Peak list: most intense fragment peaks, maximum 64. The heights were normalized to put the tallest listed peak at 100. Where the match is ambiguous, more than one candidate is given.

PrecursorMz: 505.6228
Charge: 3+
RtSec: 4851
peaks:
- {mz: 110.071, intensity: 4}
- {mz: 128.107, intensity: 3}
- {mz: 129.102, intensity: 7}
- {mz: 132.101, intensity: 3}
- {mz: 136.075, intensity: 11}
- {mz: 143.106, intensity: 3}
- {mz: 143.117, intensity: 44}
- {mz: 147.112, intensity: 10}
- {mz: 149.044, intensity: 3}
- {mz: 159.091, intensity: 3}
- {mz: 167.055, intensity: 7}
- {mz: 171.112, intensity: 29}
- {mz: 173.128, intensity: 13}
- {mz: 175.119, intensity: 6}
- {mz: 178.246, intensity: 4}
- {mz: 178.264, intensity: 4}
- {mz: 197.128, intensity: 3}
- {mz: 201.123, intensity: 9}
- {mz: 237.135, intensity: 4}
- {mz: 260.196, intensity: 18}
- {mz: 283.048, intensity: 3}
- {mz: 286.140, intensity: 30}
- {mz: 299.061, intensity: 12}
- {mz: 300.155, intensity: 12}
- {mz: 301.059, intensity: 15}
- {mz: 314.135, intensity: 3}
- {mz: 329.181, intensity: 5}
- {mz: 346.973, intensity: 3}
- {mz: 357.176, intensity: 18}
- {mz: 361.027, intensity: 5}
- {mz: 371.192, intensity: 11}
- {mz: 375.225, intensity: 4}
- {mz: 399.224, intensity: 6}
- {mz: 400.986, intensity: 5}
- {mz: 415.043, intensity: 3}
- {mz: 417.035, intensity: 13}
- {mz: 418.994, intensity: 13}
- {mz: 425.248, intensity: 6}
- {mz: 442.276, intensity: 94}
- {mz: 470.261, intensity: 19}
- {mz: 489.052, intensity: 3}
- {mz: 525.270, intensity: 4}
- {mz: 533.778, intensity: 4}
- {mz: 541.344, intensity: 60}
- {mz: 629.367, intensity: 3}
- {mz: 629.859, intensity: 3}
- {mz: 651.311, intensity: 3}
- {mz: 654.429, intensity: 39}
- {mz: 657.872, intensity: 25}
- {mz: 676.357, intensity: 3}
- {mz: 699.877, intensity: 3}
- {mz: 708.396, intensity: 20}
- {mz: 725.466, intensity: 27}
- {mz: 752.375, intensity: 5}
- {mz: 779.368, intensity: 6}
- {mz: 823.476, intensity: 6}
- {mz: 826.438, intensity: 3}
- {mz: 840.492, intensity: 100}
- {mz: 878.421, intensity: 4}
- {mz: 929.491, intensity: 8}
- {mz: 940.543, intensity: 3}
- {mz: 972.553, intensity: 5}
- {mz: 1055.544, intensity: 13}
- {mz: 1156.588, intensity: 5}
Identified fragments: 657.872 is y12^2, 708.396 is y13^2, 260.196 is y2, 173.128 is a2, 147.112 is y1, 201.123 is b2, 129.102 is y1-H2O, 329.181 is b4, 972.553 is y8, 375.225 is y3, 629.367 is y11^2, 699.877 is y13-NH3^2, 676.357 is b13-NH3^2
Potential peptides:
  VTGATIVNRVEDLK (90%)
Matched intensity: 15%; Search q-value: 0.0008; Order not fixed by the main ion series: T5-I6, V7-E11

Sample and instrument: Experimental condition: organism: Saccharomyces cerevisiae. The peptides come from proteins digested with trypsin. Acquired with HCD fragmentation.